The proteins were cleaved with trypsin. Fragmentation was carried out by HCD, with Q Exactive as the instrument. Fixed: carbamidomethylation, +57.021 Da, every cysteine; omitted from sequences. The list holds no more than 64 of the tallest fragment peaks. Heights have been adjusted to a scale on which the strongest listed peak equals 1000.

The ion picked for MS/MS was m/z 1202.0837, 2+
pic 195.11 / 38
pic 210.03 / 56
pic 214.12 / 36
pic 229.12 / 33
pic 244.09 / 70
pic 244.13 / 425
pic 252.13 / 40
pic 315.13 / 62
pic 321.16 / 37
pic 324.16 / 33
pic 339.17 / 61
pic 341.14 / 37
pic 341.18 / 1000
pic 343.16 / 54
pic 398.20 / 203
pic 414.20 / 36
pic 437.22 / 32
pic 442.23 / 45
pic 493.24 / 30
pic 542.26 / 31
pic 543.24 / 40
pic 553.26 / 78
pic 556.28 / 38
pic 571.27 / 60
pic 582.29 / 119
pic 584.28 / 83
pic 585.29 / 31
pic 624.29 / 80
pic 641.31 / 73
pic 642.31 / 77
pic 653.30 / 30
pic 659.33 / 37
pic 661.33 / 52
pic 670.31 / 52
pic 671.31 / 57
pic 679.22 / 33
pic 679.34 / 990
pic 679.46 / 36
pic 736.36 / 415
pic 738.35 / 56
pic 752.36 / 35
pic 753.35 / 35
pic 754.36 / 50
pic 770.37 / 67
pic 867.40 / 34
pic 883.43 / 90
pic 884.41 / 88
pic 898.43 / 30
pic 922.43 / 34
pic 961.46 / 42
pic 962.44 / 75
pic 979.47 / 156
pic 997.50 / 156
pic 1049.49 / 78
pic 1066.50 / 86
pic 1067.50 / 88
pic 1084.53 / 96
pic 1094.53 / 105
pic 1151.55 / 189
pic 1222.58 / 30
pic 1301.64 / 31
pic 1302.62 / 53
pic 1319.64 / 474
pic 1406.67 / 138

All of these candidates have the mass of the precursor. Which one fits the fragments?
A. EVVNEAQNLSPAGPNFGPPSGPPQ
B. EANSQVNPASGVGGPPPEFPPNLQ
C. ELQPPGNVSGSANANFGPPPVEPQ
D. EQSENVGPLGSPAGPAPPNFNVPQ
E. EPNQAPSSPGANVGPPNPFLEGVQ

Option A. The counts of b and y ions that match are 19 for A, 1 for B, 4 for C, 1 for D and 1 for E.

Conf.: 98%
Annotated peaks: 195.11 internal PP, 214.12 internal VN, 229.12 b2, 244.09 internal NE, 244.13 y2, 252.13 internal GPP, 315.13 internal NEA, 324.16 y3-NH3, 339.17 internal GPPS, 341.18 y3, 343.16 internal VNE, 398.20 y4, 414.20 internal VNEA, 437.22 internal PAGPN, 442.23 b4, 553.26 b5-H2O, 571.27 b5, 582.29 y6, 584.28 internal PAGPNF, 624.29 b6-H2O, 642.31 b6, 661.33 y7-H2O, 679.34 y7, 736.36 y8, 752.36 b7-H2O, 753.35 b7-NH3, 770.37 b7, 883.43 y9, 884.41 b8, 997.50 b9, 1066.50 b10-H2O, 1067.50 b10-NH3, 1084.53 b10, 1094.53 y11, 1151.55 y12, 1222.58 y13, 1302.62 y14-NH3, 1319.64 y14